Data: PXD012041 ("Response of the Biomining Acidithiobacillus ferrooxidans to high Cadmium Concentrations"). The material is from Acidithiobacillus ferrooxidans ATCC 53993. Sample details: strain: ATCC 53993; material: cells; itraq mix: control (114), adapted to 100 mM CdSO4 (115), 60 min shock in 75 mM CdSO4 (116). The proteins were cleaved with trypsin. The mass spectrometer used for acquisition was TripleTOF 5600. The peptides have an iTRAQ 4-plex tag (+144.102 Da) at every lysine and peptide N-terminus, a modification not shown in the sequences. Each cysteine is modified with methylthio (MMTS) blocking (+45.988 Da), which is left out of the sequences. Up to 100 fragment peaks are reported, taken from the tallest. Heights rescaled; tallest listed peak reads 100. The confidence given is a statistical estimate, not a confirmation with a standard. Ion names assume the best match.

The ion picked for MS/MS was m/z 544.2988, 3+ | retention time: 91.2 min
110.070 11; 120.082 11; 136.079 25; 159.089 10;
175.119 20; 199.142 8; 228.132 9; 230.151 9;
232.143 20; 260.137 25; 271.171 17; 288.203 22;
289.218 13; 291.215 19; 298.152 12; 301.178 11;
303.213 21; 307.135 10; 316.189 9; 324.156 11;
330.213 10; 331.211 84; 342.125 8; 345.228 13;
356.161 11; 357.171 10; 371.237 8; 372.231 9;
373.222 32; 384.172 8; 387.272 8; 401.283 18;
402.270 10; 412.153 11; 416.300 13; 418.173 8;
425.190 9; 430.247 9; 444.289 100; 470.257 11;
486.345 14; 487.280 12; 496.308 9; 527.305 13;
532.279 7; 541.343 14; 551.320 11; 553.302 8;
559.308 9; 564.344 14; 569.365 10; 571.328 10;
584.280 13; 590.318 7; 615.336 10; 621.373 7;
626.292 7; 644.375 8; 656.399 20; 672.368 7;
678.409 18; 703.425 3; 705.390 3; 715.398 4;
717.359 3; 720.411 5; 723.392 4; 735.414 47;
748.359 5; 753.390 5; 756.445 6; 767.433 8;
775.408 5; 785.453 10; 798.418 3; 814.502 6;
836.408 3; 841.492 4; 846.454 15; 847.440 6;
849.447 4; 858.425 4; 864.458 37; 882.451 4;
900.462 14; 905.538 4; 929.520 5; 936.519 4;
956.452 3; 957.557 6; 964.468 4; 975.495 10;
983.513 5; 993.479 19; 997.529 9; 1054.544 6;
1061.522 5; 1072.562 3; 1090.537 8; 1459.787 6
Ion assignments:
175.119,y1 +R
288.203,y2 +I
401.283,y3 +I
564.344,y4 +Y
621.373,y5 +G
735.414,y7 +GG
864.458,y8 +E
1090.537,y10 +PE
232.143,b1 +S
331.211,b2 +V
444.289,b3 +I
541.343,b4 +P
767.433,b6 +PE
846.454,y8-H2O
847.440,y8-NH3
975.495,y9-H2O
1072.562,y10-H2O
303.213,a2
416.300,a3
324.156,internal-PPE
136.079,immonium Y
What it could be:
1) SVIPPEEGGGYIIR (prob. 99%)
Elemental formula: C71[13C]3H119N18[15N]O22 | Monoisotopic mass: 1629.8848 Da | Backbone bonds with an ion: 11 of 13 | Protein: Ribonuclease G (DN052_11040, A0A2W1KNK7) | Observed mass: 1629.875 Da